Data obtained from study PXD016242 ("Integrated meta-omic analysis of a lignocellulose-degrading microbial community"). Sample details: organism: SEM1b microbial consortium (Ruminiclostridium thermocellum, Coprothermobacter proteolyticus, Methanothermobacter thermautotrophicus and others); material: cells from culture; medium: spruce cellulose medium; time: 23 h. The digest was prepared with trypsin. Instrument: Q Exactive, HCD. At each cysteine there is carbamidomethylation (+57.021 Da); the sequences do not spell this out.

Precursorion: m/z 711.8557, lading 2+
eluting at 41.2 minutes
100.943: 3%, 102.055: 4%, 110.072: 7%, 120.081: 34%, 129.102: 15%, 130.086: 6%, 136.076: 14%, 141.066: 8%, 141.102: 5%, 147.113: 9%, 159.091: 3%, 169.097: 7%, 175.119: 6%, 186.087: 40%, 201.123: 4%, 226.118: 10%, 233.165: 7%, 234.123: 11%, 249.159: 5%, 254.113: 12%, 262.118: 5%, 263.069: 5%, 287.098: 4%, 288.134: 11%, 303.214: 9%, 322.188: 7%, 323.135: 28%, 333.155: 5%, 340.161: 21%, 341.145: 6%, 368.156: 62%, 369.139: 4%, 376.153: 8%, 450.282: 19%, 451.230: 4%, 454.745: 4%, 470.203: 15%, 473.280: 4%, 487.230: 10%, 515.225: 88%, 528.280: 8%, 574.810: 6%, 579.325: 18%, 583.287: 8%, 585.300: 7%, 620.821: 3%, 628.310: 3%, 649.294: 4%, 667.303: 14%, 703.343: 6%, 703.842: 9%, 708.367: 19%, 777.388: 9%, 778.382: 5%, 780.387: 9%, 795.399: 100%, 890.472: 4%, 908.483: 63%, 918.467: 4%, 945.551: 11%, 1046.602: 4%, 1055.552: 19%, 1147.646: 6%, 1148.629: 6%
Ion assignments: y_1 +K at 147.113, y_2 +R at 303.214, y_3 +F at 450.282, y_4 +E at 579.325, y_5 +E at 708.367, y_6 +S at 795.399, y_7 +L at 908.483, y_7++ at 454.745, y_8 +F at 1055.552, y_8++ at 528.280, y_9++ +N at 585.300, y_10++ +A at 620.821, b_3 +(pyro)-QAA at 254.113, b_4 +N at 368.156, b_5 +F at 515.225, b_6 +L at 628.310, y_1-H2O at 129.102, y_1-NH3 at 130.086, y_6-H2O at 777.388, y_7-H2O at 890.472, a_3 at 226.118, a_4 at 340.161, a_5 at 487.230, precursor-NH3++ at 703.343, internal AN at 186.087, internal LS at 201.123, internal NF-CO at 234.123, internal NF at 262.118, internal ANF at 333.155, imm(E) at 102.055, imm(F) at 120.081, precursor-NH3++ isotope at 703.842
Sequence: (pyro)-QAANFLSEEFRK
Estimated confidence: confident
Competing matches: none close
Modified residues: cyclisation to pyroglutamate on the N-terminus
Monoisotopic mass: 1421.6939 Da
Mass error: +2.0 ppm
Matched intensity: 73%
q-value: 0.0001
Taxon: Coprothermobacter proteolyticus
Measured neutral mass: 1421.697 Da